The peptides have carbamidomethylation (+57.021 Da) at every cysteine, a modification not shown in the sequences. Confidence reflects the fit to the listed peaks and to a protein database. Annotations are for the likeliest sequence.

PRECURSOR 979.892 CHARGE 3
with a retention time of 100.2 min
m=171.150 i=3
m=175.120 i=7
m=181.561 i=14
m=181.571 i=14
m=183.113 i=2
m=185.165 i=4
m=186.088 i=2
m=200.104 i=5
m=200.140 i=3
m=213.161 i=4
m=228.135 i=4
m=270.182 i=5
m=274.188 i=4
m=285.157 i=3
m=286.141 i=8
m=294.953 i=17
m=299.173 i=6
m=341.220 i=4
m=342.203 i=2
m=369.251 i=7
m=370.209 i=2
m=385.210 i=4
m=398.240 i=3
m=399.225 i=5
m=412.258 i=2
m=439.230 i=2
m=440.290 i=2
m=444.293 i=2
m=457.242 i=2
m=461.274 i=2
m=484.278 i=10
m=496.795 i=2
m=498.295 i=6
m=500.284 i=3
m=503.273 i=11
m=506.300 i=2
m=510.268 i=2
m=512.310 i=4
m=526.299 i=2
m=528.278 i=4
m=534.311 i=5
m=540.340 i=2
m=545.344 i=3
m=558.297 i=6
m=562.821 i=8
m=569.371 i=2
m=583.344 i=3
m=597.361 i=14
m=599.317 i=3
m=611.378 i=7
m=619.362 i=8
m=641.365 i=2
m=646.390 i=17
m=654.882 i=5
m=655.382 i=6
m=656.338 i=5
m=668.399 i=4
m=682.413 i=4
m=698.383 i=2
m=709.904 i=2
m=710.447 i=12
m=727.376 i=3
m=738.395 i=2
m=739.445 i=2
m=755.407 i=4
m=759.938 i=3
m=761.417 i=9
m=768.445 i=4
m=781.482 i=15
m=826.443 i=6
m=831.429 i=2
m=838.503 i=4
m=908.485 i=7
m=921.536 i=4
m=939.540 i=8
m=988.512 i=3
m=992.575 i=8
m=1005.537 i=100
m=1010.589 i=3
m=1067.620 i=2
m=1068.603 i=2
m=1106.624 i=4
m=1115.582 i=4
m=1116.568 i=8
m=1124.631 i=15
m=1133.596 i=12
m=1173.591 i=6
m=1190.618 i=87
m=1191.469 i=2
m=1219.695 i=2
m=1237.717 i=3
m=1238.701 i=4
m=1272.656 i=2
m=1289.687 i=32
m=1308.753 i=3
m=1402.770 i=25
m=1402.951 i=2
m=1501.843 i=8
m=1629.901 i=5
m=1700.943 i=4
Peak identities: 175.120 [y(1) +R], 274.188 [y(2) +V], 444.293 [y(3) +K[+42.0106]], 545.344 [y(4) +T], 646.390 [y(5) +T], 761.417 [y(6) +D], 908.485 [y(7) +F], 1005.537 [y(8) +P], 503.273 [y(8)(2+)], 1133.596 [y(9) +Q], 1190.618 [y(10) +G], 1289.687 [y(11) +V], 1402.770 [y(12) +L], 1501.843 [y(13) +V], 1629.901 [y(14) +Q], 1700.943 [y(15) +A], 369.251 [b(3) +VVK[+42.0106]], 484.278 [b(4) +D], 597.361 [b(5) +L], 710.447 [b(6) +L], 781.482 [b(7) +A], 838.503 [b(8) +G], 1010.589 [b(10) +TA], 1067.620 [b(11) +G], 534.311 [b(11)(2+)], 1124.631 [b(12) +G], 562.821 [b(12)(2+)], 1237.717 [b(13) +I], 619.362 [b(13)(2+)], 1308.753 [b(14) +A], 654.882 [b(14)(2+)], 768.445 [b(16)(2+) +QV], 988.512 [y(8)-NH3], 1115.582 [y(9)-H2O], 1116.568 [y(9)-NH3], 558.297 [y(9)-H2O(2+)], 1173.591 [y(10)-NH3], 1272.656 [y(11)-NH3], 921.536 [b(9)-H2O], 461.274 [b(9)-H2O(2+)], 992.575 [b(10)-H2O], 496.795 [b(10)-H2O(2+)], 1106.624 [b(12)-H2O], 709.904 [b(15)-H2O(2+)], 759.938 [b(16)-NH3(2+)], 171.150 [a(2)], 569.371 [a(5)], 185.165 [internal-VL-CO], 186.088 [internal-GQ], 200.104 [internal-AQ], 200.140 [internal-QV-CO], 213.161 [internal-VL], 228.135 [internal-QV], 270.182 [internal-VK[+42.0106]], 285.157 [internal-VGQ], 286.141 [internal-K[+42.0106]D], 299.173 [internal-AQV], 341.220 [internal-QVL], 342.203 [internal-DLL], 370.209 [internal-GIAQ], 385.210 [internal-VK[+42.0106]D], 398.240 [internal-LVGQ], 399.225 [internal-K[+42.0106]DL], 412.258 [internal-IAQV], 440.290 [internal-QVLV], 498.295 [internal-VK[+42.0106]DL], 512.310 [internal-K[+42.0106]DLL], 655.382 [b(14)(2+) M+1]
Match: VVK[+42.0106]DLLAGTAGGIAQVLVGQPFDTTK[+42.0106]VR (0.75); alternatively [+42.0106]-VVKDLLAGTAGGIAQVLVGQPFDTTK[+42.0106]VR (0.15)
Protein match: Mitochondrial glycine transporter YMC1 (YMC1, P32331)

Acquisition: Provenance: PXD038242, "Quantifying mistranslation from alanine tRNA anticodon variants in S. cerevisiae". This one is from Saccharomyces cerevisiae. Conditions of this sample: material: cells; medium: medium lacking leucine and uracil. Digest: trypsin. The measurements used Orbitrap Eclipse as the mass spectrometer and HCD for fragmentation.